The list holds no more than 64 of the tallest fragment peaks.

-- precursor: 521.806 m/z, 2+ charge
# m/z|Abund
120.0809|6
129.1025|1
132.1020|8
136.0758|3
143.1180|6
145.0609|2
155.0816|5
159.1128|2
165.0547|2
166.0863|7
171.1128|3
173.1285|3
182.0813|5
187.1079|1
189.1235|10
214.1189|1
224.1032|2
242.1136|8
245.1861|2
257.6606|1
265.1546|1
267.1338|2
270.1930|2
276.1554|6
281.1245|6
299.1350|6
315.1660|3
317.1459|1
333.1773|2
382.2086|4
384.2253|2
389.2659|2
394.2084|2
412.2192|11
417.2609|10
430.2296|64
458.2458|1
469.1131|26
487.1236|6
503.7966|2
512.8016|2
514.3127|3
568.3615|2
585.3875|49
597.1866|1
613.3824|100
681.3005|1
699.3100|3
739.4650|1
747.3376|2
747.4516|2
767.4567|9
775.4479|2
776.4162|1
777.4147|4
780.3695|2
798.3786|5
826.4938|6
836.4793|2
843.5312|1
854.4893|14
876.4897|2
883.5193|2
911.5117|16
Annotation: 132.1020 = y1; 189.1235 = y2; 276.1554 = y3; 333.1773 = y4; 430.2296 = y5; 270.1930 = b2; 417.2609 = b3; 514.3127 = b4; 613.3824 = b5; 767.4567 = b7; 854.4893 = b8; 911.5117 = b9; 171.1128 = y2-H2O; 315.1660 = y4-H2O; 412.2192 = y5-H2O; 836.4793 = b8-H2O; 389.2659 = a3; 585.3875 = a5; 739.4650 = a7; 826.4938 = a8; 883.5193 = a9; 512.8016 = prec-H2O 2+; 145.0609 = int GS; 155.0816 = int PG; 224.1032 = int PGS-H2O; 242.1136 = int PGS; 299.1350 = int PGSG; 120.0809 = immonium F
Plausible peptides: {"RLFPVPGSGL": 0.99}
Mods: none
Bonds covered: 8 of 9
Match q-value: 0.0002
Protein match: Lysosome-associated membrane glycoprotein 2 (LAMP2, P13473)
Location: 5-14
Observed mass: 1041.597 Da
Stretches of unproven order: R1-L2

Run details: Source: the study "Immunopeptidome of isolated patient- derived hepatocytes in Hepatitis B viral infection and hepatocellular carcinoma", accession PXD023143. Organism(s): Homo sapiens. Sample conditions: extract: HLA-I bound peptides (immunoprecipitation). These peptides were analyzed without prior protease digestion. Spectra were acquired by HCD fragmentation; the instrument was Orbitrap Fusion Lumos.